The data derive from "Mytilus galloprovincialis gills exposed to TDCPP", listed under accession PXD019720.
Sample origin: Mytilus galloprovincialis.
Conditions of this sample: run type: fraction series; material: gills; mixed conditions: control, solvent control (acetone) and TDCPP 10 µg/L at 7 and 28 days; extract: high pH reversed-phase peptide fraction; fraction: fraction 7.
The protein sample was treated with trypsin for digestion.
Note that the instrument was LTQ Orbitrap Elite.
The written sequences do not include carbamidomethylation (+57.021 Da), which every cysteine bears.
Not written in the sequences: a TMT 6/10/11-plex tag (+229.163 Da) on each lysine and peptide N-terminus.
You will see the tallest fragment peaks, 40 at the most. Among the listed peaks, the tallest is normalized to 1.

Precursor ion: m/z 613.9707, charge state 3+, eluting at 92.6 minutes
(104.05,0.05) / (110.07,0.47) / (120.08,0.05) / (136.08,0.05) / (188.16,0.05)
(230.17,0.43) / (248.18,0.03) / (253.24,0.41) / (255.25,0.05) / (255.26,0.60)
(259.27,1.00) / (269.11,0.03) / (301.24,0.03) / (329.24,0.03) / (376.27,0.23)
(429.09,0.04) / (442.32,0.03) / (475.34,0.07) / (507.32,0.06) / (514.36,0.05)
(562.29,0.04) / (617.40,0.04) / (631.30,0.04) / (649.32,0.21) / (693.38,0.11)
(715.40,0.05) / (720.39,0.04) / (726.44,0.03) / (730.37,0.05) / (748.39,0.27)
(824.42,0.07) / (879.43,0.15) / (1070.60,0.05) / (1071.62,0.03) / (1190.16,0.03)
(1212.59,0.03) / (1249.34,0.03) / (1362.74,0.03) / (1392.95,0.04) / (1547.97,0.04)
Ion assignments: y1 +K (376.27) | y2 +M (507.32) | y4 +GE (693.38) | y5 +M (824.42) | b3 +CTA (562.29) | b4 +S (649.32) | b5 +V (748.39) | b6 +M (879.43) | b4-H2O (631.30) | b5-H2O (730.37) | a5 (720.39) | imm M (104.05) | imm H (110.07) | whole tag (230.17)
Rank 1: CTASVMHMGEMK, 99%
Modified residues: only the fixed ones | Chemical formula: C70[13C]8H132N18[15N]2O22S4 | Error: -0.8 ppm | Bond coverage: 8 of 11 | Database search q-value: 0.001 | Residues the ladder does not order: C1-A3, G9-E10